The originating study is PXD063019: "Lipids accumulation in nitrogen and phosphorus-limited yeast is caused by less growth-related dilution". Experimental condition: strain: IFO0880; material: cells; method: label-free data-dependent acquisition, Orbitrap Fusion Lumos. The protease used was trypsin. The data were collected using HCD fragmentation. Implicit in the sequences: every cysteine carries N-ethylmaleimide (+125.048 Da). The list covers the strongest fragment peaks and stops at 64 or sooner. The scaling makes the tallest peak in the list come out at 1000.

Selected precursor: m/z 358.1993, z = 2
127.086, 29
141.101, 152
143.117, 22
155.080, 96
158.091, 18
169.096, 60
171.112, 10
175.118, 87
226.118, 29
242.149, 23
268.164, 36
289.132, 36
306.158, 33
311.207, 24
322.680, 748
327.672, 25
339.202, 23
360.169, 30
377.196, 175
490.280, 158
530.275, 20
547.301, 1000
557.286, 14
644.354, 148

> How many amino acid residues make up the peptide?
It has 7 residues.

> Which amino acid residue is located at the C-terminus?
Arginine, R.

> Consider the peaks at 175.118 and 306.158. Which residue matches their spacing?
The interval measures 131.040 and matches methionine (M), residue mass 131.040.

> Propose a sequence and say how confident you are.
APGLAMR
ID confidence: 99%
Also possible: none

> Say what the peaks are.
internal-PG-CO 127.086 | a2 141.101 | internal-GL-CO 143.117 | internal-PG 155.080 | y1-NH3 158.091 | b2 169.096 | internal-GL 171.112 | y1 175.118 | b3 226.118 | internal-GLA 242.149 | internal-PGL 268.164 | y2-NH3 289.132 | y2 306.158 | a4 311.207 | y6^2 322.680 | b4 339.202 | y3-NH3 360.169 | y3 377.196 | y4 490.280 | y5-NH3 530.275 | y5 547.301 | y6 644.354

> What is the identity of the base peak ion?
m/z 547.301, ion y5, the last 5 residues (GLAMR), charge 1+.